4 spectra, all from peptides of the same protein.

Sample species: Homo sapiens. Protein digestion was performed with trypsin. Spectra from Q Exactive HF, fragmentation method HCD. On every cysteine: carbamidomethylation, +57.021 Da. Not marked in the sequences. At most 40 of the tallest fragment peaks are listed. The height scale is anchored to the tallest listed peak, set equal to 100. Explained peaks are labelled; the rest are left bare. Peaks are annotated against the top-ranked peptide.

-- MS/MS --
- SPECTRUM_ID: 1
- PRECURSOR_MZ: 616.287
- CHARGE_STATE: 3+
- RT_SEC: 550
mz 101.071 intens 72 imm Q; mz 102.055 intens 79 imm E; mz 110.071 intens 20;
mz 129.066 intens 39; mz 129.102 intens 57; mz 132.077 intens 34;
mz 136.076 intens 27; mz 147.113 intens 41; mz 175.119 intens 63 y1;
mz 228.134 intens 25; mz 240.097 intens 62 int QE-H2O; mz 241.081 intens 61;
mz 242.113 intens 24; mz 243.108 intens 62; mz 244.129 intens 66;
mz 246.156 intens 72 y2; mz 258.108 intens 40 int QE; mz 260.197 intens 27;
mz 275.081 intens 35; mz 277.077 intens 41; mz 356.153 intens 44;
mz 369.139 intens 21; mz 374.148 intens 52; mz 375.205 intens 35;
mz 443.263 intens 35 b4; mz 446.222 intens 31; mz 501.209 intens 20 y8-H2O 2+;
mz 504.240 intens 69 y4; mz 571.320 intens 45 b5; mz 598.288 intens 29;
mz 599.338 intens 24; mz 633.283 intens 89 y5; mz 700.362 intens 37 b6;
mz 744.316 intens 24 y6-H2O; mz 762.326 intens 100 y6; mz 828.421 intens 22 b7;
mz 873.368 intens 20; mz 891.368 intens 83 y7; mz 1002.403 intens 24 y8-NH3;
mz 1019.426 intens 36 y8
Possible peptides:
- KNSLQEQQEEEEEAR - 99%

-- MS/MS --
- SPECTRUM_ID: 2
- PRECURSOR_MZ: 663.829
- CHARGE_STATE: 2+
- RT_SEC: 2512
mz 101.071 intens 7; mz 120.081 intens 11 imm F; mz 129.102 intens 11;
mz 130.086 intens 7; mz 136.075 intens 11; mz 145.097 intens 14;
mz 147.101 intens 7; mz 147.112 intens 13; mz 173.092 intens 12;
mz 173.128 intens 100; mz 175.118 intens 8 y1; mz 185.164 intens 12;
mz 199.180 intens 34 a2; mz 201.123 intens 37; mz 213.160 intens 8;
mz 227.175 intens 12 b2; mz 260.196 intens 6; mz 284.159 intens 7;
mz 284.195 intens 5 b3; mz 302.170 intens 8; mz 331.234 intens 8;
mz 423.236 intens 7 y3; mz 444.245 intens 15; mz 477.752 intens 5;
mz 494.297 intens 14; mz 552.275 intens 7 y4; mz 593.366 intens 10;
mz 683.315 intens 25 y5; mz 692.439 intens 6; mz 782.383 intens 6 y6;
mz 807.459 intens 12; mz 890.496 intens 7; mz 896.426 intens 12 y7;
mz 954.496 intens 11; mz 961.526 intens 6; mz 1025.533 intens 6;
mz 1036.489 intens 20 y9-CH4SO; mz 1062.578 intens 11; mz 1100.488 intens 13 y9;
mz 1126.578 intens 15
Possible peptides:
- LLGM[+15.9949]NVMEFTR - 99%

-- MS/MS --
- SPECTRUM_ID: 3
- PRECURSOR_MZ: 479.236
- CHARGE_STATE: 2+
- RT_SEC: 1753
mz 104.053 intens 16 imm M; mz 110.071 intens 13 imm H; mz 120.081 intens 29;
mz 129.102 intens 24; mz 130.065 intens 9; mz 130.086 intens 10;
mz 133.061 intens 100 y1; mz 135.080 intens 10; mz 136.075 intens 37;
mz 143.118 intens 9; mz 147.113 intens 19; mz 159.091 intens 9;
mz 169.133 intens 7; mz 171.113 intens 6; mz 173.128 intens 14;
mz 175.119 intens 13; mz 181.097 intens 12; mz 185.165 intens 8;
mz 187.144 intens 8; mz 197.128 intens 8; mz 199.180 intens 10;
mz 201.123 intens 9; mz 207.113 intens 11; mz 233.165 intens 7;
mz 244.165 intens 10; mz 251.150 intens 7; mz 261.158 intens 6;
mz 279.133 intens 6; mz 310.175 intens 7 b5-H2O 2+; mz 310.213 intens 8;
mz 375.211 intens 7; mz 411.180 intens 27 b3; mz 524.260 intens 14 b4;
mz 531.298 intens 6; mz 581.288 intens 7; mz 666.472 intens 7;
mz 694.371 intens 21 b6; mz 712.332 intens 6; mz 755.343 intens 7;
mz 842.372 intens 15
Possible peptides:
- LCHLLGMN - 95%

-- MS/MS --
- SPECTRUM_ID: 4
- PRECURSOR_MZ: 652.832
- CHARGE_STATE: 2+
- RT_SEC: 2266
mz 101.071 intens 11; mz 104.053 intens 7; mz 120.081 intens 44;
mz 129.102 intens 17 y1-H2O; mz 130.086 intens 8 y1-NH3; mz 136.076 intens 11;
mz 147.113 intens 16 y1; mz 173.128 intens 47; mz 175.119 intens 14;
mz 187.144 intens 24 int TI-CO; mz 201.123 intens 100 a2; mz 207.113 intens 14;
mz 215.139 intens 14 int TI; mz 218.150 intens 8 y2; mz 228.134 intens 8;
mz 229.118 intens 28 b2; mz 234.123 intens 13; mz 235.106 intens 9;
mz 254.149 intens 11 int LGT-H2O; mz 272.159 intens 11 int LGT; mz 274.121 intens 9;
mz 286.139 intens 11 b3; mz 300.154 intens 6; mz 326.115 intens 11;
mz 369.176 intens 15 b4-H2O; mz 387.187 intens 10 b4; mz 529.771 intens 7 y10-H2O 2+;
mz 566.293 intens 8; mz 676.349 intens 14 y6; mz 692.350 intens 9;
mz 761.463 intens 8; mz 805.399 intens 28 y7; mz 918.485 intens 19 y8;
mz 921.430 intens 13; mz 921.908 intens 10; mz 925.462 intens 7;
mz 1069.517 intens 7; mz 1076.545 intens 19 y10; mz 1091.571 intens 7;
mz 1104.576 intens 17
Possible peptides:
- DLGTIESLEEAK - 99%

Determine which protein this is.
Myosin-10 (MYH10, P35580).